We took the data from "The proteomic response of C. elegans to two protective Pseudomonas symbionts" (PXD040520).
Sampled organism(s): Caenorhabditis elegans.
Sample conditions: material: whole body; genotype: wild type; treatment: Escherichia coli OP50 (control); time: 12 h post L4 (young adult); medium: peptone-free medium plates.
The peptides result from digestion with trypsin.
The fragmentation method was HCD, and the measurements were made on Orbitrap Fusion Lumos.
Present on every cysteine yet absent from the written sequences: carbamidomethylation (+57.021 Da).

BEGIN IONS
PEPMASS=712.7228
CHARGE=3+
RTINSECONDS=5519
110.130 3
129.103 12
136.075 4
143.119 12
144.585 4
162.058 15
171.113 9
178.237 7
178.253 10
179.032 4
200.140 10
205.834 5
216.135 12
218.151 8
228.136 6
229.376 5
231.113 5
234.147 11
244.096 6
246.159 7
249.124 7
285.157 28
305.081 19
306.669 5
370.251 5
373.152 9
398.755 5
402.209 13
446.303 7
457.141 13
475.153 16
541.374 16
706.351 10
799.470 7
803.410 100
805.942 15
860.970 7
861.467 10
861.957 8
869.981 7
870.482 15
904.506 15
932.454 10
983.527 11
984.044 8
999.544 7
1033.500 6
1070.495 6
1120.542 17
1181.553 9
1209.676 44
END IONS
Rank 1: AVNLQGESKPLEAEEPIIAK
Confidence in the match: firm
Mods: none
Mass error: -0.4 ppm
Cleavages seen: 10 of 19
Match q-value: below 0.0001
Protein match: Twitchin (unc-22, Q23551)
Precursor neutral mass: 2135.147 Da
Residues the ladder does not order: A1-V2, G6-K9, P10-L11, P16-I18, A19-K20
Interpreted peaks: 129.103 (y1-H2O) | 143.119 (a2) | 171.113 (b2) | 200.140 (y2-H2O) | 218.151 (y2) | 285.157 (b3) | 541.374 (y5) | 799.470 (y7) | 805.942 (y15++) | 860.970 (y16-H2O++) | 861.467 (y16-NH3++) | 869.981 (y16++) | 870.482 (y8) | 983.527 (y18++) | 999.544 (y9) | 1209.676 (y11)